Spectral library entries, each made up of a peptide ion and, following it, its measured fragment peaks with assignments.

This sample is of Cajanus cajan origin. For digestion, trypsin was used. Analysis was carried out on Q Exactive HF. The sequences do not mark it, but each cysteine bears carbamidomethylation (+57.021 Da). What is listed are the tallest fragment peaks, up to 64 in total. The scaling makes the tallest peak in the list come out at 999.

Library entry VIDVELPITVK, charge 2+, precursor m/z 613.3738
(130.086,37) <y1-NH3>
(136.075,39)
(147.113,104) <y1>
(159.076,35)
(167.093,29)
(169.097,30)
(173.129,35) <int TV-CO>
(175.119,106)
(183.149,214) <int LP-CO>
(185.165,999) <a2>
(187.108,219) <int DV-CO>
(201.124,120) <int TV>
(211.144,117) <int LP>
(213.159,257) <b2>
(215.103,123) <int DV>
(215.139,74) <int IT>
(222.312,87)
(222.326,249)
(229.119,134) <int ID>
(243.134,34) <int EL>
(246.181,65) <y2>
(283.139,31)
(294.181,196) <int PIT-H2O>
(298.140,28)
(312.192,175) <int PIT>
(324.131,31)
(328.186,295) <b3>
(344.145,208) <int DVE>
(347.229,276) <y3>
(383.265,35)
(393.249,114)
(399.261,29)
(407.264,34)
(411.259,99) <int PITV>
(425.276,35) <int LPIT>
(457.229,139) <int IDVE>
(476.281,79)
(478.204,28)
(525.302,27)
(539.353,37) <y5-H2O>
(550.298,28)
(554.279,28)
(557.365,840) <y5>
(589.365,73)
(591.288,28)
(635.377,57)
(652.301,39)
(670.449,263) <y6>
(702.449,28)
(706.868,78)
(722.420,29)
(765.385,138)
(775.289,83)
(781.484,32) <y7-H2O>
(799.491,261) <y7>
(816.494,79)
(853.513,37)
(878.473,112)
(887.528,33)
(898.560,157) <y8>
(984.585,182)
(995.571,31) <y9-H2O>
(1013.588,611) <y9>
(1126.668,32) <y10>
Assignment confidence: 99%

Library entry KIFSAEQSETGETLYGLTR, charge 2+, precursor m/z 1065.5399
(138.055,51)
(175.119,92) <y1>
(197.165,67)
(204.086,48)
(222.486,710)
(224.176,47) <b2-H2O>
(231.149,152)
(235.108,54) <int FS>
(258.108,47) <int EQ>
(276.167,94) <y2>
(288.135,45)
(302.554,205)
(371.244,84) <b3-H2O>
(389.256,49) <b3>
(416.178,69) <int SAEQ>
(435.187,145) <int FSAE>
(446.272,254) <y4>
(448.258,65)
(448.293,60)
(519.329,80) <a5>
(547.325,69) <b5>
(609.336,251) <y5>
(676.366,81) <b6>
(722.420,175) <y6>
(804.425,82) <b7>
(823.466,229) <y7>
(1001.476,64)
(1009.532,430) <y9>
(1056.534,59) <precursor-H2O²⁺>
(1057.031,180) <precursor-NH3²⁺>
(1110.581,570) <y10>
(1239.621,315) <y11>
(1326.654,999) <y12>
(1436.696,51) <y13-H2O>
(1437.693,154) <y13-NH3>
(1454.716,398) <y13>
(1565.750,60) <y14-H2O>
(1583.756,531) <y14>
(1654.799,343) <y15>
(1741.819,450) <b16>
(1870.881,55) <y17-H2O>
(1888.896,446) <y17>
Assignment confidence: 99%

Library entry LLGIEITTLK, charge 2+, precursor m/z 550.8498
(130.086,81) <y1-NH3>
(143.118,91) <int LG-CO>
(147.113,121) <y1>
(159.092,84)
(171.113,147) <int LG>
(185.165,125)
(199.180,906) <a2>
(215.139,91) <int IT>
(223.353,703)
(227.175,300) <b2>
(242.149,75)
(243.109,110)
(244.166,77)
(260.197,77) <y2>
(262.152,89)
(284.196,113) <b3>
(300.155,103) <int GIE>
(305.182,93)
(356.193,120)
(361.244,140) <y3>
(462.293,142) <y4>
(493.243,79)
(575.376,106) <y5>
(597.323,119)
(608.270,116)
(704.419,142) <y6>
(739.312,134)
(874.524,999) <y8>
Assignment confidence: 99%

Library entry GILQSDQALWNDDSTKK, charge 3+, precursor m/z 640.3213
(130.065,38)
(130.086,41) <y1-NH3>
(131.118,128)
(132.081,32)
(136.076,128)
(143.118,949) <a2>
(147.113,130) <y1>
(157.060,32)
(159.092,332) <immonium W>
(171.113,295) <b2>
(172.108,30) <int QA-CO>
(175.119,75)
(185.128,38) <int AL>
(199.181,101) <int IL-CO>
(200.103,41) <int QA>
(203.066,46) <int SD>
(216.098,43) <int QS>
(223.129,302)
(225.124,75)
(227.175,39) <int IL>
(242.150,240) <int LQ>
(244.093,114) <int DQ>
(249.159,91)
(275.207,101) <y2>
(284.197,46) <b3>
(313.114,99) <int QSD-H2O>
(314.098,42)
(315.130,46) <int DQA>
(331.125,342) <int QSD>
(376.255,35) <y3>
(402.162,227) <int SDQA>
(442.156,176)
(463.288,212) <y4>
(497.234,38) <y8²⁺>
(512.209,31)
(513.194,291)
(515.247,83)
(578.315,232) <y5>
(608.267,32)
(625.296,41)
(626.280,82)
(643.304,39)
(644.816,95) <y11-NH3²⁺>
(693.341,197) <y6>
(754.352,89) <y13²⁺>
(789.374,37) <y7-H2O>
(790.360,91) <y7-NH3>
(800.865,46)
(807.385,561) <y7>
(809.875,121) <y14-NH3²⁺>
(825.402,39)
(867.422,44)
(890.487,48)
(923.459,39)
(975.455,47) <y8-H2O>
(976.435,107) <y8-NH3>
(993.347,32)
(993.464,999) <y8>
(1003.559,41)
(1106.548,399) <y9>
(1177.586,294) <y10>
(1288.605,35)
(1420.669,38) <y12>
(1507.699,118) <y13>
Assignment confidence: 99%

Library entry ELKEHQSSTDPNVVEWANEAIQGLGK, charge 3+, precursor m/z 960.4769
(136.076,91)
(147.113,89) <y1>
(159.091,98) <immonium W>
(169.300,87)
(175.119,144)
(186.124,96) <y2-H2O>
(204.134,136) <y2>
(212.103,426) <int PN>
(215.138,97) <a2>
(244.093,110) <int NE>
(311.171,149) <int PNV>
(374.239,360) <y4>
(485.271,154) <y5-NH3>
(502.299,160) <y5>
(569.263,115) <b10-H2O²⁺>
(615.382,121) <y6>
(674.809,365) <b12-H2O²⁺>
(683.815,159) <b12²⁺>
(684.317,166) <b12²⁺ M+1>
(686.419,170) <y7>
(710.887,107)
(712.299,314)
(733.348,186) <b13²⁺>
(780.346,141)
(815.460,117) <y8>
(869.432,178)
(910.443,145)
(929.505,324) <y9>
(930.496,100)
(972.473,100)
(1000.545,543) <y10>
(1001.531,105)
(1011.486,150)
(1098.517,440)
(1137.517,137) <b10-H2O>
(1155.523,499) <b10>
(1186.615,347) <y11>
(1213.547,360)
(1270.572,999)
(1315.659,428) <y12>
(1383.652,396)
(1414.732,356) <y13>
(1465.687,110) <b13>
Assignment confidence: 99%

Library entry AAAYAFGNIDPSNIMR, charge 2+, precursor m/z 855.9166
(133.061,94)
(136.076,116) <immonium Y>
(143.082,70) <b2>
(143.118,60)
(159.092,38)
(167.093,50)
(169.097,60)
(171.113,49)
(175.119,109) <y1>
(185.092,42)
(207.113,57)
(214.118,139) <b3>
(226.083,32)
(227.066,78)
(233.165,45)
(235.108,78)
(244.093,211)
(246.156,31)
(261.124,34)
(261.160,32)
(273.160,33)
(285.156,49) <int GNI>
(296.088,31)
(306.145,92) <int AAY>
(318.181,152)
(332.160,55)
(349.187,63) <a4>
(356.109,31)
(373.135,77)
(377.182,91) <b4>
(403.196,44)
(417.220,110)
(420.224,31) <a5>
(431.265,41)
(448.219,36) <b5>
(479.229,38)
(488.257,141)
(674.337,222)
(700.344,32) <y6-NH3>
(713.420,39)
(717.371,999) <y6>
(757.432,37)
(784.457,30)
(832.401,128) <y7>
(860.415,274)
(870.515,43)
(931.454,265)
(945.485,54) <y8>
(971.566,59)
(1011.535,51)
(1058.594,169)
(1059.515,34) <y9>
(1068.083,46)
(1078.523,91)
(1116.546,248) <y10>
(1135.543,250)
(1236.591,190)
(1252.673,92)
(1263.615,266) <y11>
(1334.650,159) <y12>
(1337.638,169)
(1380.729,51)
(1466.677,74)
(1493.818,31)
Assignment confidence: 99%